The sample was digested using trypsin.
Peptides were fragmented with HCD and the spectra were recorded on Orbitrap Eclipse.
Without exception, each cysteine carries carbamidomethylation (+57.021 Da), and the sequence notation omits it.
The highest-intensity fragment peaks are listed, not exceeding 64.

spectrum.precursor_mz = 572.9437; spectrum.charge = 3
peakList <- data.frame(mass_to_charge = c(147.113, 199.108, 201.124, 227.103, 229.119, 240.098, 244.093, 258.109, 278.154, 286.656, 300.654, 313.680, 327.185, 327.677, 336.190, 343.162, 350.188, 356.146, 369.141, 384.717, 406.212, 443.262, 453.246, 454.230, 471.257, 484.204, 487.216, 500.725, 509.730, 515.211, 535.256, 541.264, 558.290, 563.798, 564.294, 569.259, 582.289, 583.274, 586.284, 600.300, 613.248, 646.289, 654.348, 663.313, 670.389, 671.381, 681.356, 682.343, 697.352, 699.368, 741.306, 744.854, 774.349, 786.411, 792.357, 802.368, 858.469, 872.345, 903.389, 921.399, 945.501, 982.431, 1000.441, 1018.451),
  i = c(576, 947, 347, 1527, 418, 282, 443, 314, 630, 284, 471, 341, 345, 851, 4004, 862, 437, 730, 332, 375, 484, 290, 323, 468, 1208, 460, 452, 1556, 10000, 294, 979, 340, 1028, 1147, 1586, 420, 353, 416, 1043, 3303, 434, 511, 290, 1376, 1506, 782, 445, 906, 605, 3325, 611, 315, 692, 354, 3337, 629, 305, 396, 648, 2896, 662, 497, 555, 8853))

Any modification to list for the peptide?
No, nothing to report.

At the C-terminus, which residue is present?
Lysine, K.

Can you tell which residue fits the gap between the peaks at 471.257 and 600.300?
The separation is 129.043, consistent with glutamate (E) at residue mass 129.043.

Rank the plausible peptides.
IDKNEVPEEQEQMK - 99%

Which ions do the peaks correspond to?
147.113 -> y1, 199.108 -> PE-28 internal, 201.124 -> a2, 227.103 -> PE internal, 229.119 -> b2, 240.098 -> EQ-18 internal, 244.093 -> NE internal, 258.109 -> EQ internal, 278.154 -> y2, 300.654 -> b5^2, 343.162 -> NEV internal, 350.188 -> b6^2, 356.146 -> PEE internal, 406.212 -> y3, 443.262 -> a4, 453.246 -> b4-18, 454.230 -> b4-17, 471.257 -> b4, 484.204 -> PEEQ internal, 487.216 -> DKNE internal, 500.725 -> y8-18^2, 509.730 -> y8^2, 515.211 -> EQEQ internal, 535.256 -> y4, 582.289 -> b5-18, 583.274 -> b5-17, 600.300 -> b5, 613.248 -> PEEQE internal, 646.289 -> y5-17, 663.313 -> y5, 681.356 -> b6-18, 682.343 -> b6-17, 699.368 -> b6, 741.306 -> PEEQEQ internal, 744.854 -> y12^2, 774.349 -> y6-18, 792.357 -> y6, 802.368 -> y13^2, 903.389 -> y7-18, 921.399 -> y7, 1000.441 -> y8-18, 1018.451 -> y8